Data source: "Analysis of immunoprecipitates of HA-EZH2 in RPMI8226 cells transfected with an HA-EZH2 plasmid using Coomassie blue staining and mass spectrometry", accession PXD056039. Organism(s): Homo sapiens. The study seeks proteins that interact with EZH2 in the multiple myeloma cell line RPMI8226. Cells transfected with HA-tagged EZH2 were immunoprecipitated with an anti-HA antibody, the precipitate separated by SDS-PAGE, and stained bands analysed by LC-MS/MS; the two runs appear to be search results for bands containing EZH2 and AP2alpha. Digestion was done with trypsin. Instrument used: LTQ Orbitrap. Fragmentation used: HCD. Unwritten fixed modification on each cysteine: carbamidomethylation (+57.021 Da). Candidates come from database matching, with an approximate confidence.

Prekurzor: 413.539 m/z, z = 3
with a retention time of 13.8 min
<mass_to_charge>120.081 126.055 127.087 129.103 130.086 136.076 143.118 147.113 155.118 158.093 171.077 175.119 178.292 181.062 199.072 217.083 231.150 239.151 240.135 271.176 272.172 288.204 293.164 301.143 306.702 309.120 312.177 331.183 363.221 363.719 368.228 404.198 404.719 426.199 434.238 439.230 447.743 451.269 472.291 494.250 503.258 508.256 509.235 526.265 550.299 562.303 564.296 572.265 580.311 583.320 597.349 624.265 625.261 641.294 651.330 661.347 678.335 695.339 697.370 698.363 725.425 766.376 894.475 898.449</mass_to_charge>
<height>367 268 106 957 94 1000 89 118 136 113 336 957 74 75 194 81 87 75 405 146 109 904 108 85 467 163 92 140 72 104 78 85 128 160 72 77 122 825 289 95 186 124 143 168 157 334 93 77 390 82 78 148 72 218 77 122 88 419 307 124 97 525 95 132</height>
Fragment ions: Y immonium = 136.076; y1 = 175.119; y2 = 288.204; y3 = 451.269; y6 = 766.376; y5 = 695.339; y4 = 580.311; y4-H2O = 562.303; b6-H2O = 641.294; b2-H2O = 199.072; y8-NH3++ = 503.258; b5-H2O = 526.265; y2-NH3 = 271.176; y7++ = 447.743; y1-NH3 = 158.093; y7 = 894.475; b2 = 217.083; y7-NH3++ = 439.230; y3-NH3 = 434.238
Assignment: ESQKADEYLR
How sure: 99%
Elemental formula: C52H83N15O20 | Cleavages seen: 8 of 9 | Observed mass: 1237.595 Da | Order taken from the database: E1-S2